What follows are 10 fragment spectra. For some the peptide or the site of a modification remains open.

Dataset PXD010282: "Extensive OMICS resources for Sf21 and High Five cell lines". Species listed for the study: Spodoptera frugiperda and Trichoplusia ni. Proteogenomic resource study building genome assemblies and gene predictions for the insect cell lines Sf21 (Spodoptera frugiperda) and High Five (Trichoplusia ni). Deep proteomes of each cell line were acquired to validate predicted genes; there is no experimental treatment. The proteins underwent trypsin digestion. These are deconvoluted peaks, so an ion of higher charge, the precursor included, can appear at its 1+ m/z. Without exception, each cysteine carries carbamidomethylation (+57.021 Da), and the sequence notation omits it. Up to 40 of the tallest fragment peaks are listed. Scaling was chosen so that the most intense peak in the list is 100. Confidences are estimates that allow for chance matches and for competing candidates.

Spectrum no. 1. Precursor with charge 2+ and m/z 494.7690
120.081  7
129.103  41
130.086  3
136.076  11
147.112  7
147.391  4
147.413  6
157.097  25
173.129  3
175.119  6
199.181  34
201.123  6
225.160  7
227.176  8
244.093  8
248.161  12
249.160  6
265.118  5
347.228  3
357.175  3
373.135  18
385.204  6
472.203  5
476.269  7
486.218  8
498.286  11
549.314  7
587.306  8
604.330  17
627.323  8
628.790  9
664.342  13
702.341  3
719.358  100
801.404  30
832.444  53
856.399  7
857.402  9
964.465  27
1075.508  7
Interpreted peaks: 147.112 y1+, 604.330 y5+, 719.358 y6+, 832.444 y7+, 157.097 b2+, 385.204 b4+, 498.286 b5+, 130.086 y1-NH3+, 587.306 y5-NH3+, 702.341 y6-NH3+, 129.103 a2+, 357.175 internal DLQ
Likeliest peptide: VGIDLQTDK, 0.80; alternatively another sequence or form, 0.20

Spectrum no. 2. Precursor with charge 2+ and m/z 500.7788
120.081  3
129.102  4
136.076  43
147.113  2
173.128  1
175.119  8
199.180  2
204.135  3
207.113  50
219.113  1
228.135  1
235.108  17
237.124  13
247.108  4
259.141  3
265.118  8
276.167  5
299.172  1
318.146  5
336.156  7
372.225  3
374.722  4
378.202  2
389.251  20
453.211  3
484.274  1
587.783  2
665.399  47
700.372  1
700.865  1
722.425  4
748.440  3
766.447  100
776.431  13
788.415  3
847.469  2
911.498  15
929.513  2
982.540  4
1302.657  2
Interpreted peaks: 175.119 y1+, 276.167 y2+, 389.251 y3+, 665.399 y5+, 766.447 y6+, 929.513 y7+, 235.108 b2+, 336.156 b3+, 259.141 y2-NH3+, 372.225 y3-NH3+, 748.440 y6-H2O+, 374.722 y6-H2O++, 911.498 y7-H2O+, 318.146 b3-H2O+, 207.113 a2+, 237.124 internal YT-CO, 247.108 internal YT-H2O, 265.118 internal YT, 378.202 internal TYL, 136.076 imm(Y)
Likeliest peptide: AYTYLLTR, 0.90
Error: +4.1 ppm | Explained intensity: 86% | Cleavages seen: 6 of 7

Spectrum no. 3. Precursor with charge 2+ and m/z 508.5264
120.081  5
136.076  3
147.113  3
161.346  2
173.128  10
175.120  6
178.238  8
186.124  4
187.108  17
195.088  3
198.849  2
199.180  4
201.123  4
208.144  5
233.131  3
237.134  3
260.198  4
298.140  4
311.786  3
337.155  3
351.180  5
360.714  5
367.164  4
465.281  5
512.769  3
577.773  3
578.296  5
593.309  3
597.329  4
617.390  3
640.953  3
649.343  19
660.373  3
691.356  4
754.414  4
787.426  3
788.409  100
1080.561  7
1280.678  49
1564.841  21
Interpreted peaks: no ion series assigned
Likeliest peptide: unassigned

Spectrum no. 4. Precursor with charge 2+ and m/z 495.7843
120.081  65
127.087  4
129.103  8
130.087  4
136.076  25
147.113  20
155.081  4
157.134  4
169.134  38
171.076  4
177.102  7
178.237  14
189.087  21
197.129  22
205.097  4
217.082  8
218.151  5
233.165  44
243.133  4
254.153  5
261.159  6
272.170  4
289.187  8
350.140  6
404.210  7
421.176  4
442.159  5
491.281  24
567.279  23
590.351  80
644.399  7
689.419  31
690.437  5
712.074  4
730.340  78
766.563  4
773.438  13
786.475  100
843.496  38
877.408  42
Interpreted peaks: 147.113 y1+, 491.281 y5+, 590.351 y6+, 689.419 y7+, 786.475 y8+, 843.496 y9+, 205.097 b2+, 129.103 y1-H2O+, 130.087 y1-NH3+, 177.102 a2+, 127.087 internal GP-CO, 155.081 internal GP, 169.134 internal PV-CO, 197.129 internal PV, 120.081 imm(F)
Likeliest peptide: FGPVVSGSLK, 0.98
Error: -0.5 ppm | Explained intensity: 56% | Cleavages seen: 6 of 9

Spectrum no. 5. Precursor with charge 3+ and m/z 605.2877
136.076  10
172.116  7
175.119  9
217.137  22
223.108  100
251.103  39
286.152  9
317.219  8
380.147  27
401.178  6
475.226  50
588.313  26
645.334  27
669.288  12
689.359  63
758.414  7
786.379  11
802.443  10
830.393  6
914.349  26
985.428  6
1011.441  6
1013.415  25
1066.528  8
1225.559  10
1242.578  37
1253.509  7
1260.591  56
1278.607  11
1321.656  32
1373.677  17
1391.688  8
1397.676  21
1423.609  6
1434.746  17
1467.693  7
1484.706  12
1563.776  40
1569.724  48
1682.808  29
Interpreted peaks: no ion series assigned
Likeliest peptide: no confident match

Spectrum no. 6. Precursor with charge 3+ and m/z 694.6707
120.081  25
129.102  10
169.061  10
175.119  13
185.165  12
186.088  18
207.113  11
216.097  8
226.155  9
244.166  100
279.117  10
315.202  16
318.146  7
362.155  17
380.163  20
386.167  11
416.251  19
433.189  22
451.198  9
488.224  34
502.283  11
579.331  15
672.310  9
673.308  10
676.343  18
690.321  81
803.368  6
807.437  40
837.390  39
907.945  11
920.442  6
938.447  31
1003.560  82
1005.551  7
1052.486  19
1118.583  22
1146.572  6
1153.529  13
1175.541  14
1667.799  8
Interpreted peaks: no ion series assigned
Likeliest peptide: unassigned

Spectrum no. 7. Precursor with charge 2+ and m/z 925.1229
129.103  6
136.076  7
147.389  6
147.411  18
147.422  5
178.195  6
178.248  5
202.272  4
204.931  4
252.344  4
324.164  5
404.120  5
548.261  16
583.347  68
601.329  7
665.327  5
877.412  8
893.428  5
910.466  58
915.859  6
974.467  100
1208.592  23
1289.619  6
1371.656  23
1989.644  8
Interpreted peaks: no ion series assigned
Likeliest peptide: none found

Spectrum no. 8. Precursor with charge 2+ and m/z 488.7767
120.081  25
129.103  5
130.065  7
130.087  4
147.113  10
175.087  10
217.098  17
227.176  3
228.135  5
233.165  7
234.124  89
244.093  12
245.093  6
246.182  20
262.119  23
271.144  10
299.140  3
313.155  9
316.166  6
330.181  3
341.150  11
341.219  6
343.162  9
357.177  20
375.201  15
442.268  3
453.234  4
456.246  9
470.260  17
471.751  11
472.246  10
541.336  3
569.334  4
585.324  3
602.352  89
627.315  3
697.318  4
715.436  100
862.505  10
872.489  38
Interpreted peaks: 147.113 y1+, 246.182 y2+, 602.352 y5+, 715.436 y6+, 862.505 y7+, 262.119 b2+, 375.201 b3+, 129.103 y1-H2O+, 130.087 y1-NH3+, 472.246 y4-NH3+, 585.324 y5-NH3+, 245.093 b2-NH3+, 234.124 a2+, 227.176 internal LL, 228.135 internal LN, 244.093 internal NE, 341.219 internal LLN, 343.162 internal NEV, 357.177 internal LNE, 456.246 internal LNEV, 470.260 internal LLNE, 120.081 imm(F)
Likeliest peptide: NFLLNEVK, 0.80; alternatively another sequence or form, 0.20

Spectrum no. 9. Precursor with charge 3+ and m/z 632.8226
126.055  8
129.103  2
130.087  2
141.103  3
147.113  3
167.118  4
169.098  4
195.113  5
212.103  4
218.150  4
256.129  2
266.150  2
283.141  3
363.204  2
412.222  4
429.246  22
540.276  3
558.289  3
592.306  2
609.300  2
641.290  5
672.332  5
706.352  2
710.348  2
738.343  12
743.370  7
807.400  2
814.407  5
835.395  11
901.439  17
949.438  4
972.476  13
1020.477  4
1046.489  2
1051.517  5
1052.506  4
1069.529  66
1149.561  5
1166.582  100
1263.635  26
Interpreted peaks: no ion series assigned
Likeliest peptide: none found

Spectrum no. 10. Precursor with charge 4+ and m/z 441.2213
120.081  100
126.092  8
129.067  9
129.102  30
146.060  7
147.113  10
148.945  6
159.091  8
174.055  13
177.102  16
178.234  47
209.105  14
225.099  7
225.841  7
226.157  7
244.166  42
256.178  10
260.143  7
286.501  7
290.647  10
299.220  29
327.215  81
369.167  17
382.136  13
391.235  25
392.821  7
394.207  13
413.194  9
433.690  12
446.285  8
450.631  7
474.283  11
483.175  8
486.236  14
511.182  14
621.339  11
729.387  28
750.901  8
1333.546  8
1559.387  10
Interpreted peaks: no ion series assigned
Likeliest peptide: unidentified